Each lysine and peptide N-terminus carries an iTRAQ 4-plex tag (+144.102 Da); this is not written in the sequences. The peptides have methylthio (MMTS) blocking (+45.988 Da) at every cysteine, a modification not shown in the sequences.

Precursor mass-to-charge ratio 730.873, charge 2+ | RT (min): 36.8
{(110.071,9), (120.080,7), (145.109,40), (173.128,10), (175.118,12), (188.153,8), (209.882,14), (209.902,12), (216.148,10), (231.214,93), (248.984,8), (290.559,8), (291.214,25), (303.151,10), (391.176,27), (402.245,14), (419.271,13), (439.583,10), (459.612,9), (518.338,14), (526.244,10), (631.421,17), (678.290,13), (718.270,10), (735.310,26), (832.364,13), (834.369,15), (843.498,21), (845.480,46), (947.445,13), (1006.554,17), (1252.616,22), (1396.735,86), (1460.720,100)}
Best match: MDYM[Oxidation]ELVQK
Assignment confidence: 98%
Lower-ranked matches: none
Monoisotopic mass: 1459.7295 Da
Bonds covered: 5 of 8
Order not shown by the fragments: M1-D2, Y3-E5
Interpreted peaks: tag ion (145.109); y1 (291.214); b2 (391.176); y2-NH3 (402.245); y2 (419.271); y3 (518.338); a3 (526.244); y4 (631.421); y6-CH4SO (843.498); p (1460.720)

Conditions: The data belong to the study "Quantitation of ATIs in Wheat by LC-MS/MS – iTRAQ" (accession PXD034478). The study covers Triticum aestivum and Triticum turgidum subsp. durum. The sample: material: wholemeal flour (grain); extract: total extractable protein (50% 1-propanol, Tris-HCl, DTT), tryptic peptides; itraq mix: control cultivar (114, 116) and ATI-silenced line (115, 117). Protein digestion was performed with trypsin. What were the spectra measured on? Q Exactive HF.